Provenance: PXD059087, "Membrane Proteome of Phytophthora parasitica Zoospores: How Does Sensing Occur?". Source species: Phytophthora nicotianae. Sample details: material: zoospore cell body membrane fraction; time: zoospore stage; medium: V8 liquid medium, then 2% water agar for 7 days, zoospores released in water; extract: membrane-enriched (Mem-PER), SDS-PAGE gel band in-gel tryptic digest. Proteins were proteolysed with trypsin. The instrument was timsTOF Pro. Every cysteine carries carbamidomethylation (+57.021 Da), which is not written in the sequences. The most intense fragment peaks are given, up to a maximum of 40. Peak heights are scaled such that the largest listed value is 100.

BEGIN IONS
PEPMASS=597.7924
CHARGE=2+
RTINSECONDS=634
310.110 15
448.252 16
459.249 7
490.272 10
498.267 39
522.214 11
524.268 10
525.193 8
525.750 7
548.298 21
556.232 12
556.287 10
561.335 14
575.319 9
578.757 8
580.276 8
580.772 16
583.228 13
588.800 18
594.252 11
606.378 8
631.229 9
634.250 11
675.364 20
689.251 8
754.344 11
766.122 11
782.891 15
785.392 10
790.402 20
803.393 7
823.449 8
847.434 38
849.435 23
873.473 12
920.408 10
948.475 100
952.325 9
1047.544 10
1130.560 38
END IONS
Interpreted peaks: 448.25: y4, 561.34: y5, 790.40: y7, 847.43: y8, 948.48: y9, 1047.54: y10, 634.25: b6
First choice: M(ox)VTGDNITTAR (high)
Modifications: oxidation on M1; Chemical formula: C47H83N15O19S; Monoisotopic mass: 1193.5710 Da; Explained intensity: 33%